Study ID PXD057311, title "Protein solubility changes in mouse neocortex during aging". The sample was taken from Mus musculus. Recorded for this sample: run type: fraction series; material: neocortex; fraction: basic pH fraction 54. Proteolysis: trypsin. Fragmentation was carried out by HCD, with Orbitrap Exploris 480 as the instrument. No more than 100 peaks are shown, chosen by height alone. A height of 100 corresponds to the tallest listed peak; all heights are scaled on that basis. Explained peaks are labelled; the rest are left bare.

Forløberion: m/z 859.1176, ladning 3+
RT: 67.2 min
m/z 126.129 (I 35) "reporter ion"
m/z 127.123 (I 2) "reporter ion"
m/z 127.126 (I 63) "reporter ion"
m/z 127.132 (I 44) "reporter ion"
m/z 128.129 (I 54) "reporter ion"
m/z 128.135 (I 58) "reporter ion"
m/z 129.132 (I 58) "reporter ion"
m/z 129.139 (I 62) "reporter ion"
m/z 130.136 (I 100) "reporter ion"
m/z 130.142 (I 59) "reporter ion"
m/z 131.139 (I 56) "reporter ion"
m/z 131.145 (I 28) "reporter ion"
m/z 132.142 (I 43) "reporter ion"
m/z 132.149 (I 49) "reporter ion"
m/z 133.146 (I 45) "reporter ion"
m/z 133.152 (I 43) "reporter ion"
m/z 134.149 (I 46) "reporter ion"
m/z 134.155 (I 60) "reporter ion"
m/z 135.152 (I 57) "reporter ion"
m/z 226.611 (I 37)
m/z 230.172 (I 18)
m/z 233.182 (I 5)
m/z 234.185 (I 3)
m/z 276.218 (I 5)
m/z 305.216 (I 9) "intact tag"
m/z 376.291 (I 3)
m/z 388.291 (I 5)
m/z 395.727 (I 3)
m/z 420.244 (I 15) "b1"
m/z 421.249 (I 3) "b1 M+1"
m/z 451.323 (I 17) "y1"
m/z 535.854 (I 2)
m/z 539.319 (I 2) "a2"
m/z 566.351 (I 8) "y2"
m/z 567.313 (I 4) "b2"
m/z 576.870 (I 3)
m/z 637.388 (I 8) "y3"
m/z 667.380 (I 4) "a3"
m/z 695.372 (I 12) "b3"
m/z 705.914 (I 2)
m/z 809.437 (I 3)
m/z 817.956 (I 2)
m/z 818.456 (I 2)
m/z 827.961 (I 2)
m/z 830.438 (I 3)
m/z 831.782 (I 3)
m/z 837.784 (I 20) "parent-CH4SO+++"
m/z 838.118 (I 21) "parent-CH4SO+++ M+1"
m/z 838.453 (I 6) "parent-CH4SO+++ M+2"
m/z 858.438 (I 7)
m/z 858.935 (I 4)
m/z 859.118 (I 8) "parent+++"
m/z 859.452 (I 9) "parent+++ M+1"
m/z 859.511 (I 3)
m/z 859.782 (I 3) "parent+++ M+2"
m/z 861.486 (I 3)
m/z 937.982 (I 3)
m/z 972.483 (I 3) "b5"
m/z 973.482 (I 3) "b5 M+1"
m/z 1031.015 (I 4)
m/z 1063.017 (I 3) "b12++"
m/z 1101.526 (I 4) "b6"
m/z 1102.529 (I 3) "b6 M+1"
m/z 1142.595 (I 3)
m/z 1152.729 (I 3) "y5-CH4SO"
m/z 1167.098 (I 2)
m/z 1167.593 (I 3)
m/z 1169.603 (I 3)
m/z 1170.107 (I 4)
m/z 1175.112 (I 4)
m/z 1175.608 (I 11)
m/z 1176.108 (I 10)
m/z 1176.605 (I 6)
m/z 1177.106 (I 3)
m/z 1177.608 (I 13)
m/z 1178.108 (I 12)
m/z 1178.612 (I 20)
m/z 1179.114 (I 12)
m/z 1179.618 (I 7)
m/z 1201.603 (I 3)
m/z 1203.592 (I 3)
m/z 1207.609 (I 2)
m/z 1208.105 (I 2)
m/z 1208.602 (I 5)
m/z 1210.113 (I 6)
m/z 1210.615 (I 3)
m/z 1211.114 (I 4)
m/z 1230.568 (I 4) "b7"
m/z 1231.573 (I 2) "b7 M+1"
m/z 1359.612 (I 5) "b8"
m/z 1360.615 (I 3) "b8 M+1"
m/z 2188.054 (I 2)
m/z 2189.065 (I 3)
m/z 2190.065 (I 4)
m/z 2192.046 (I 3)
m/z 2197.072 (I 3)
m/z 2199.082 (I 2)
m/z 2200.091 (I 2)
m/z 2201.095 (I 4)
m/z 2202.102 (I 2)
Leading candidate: [+304.2071]-DFQYNEEEM[+15.9949]K[+304.2071]ADK[+304.2071]
ID confidence: 99%
Other possibilities: nothing close
Modified residues: a TMTpro tag on the N-terminus, oxidation on M9, a TMTpro tag on K10 and a TMTpro tag on K13 | Elemental formula: C94[13C]21H178N20[15N]6O37S | Monoisotopic mass: 2574.3094 Da | Matched intensity: 80% | Backbone bonds with an ion: 10 of 12 | Precursor neutral mass: 2574.331 Da | Order taken from the database: Y4-N5, M9-K10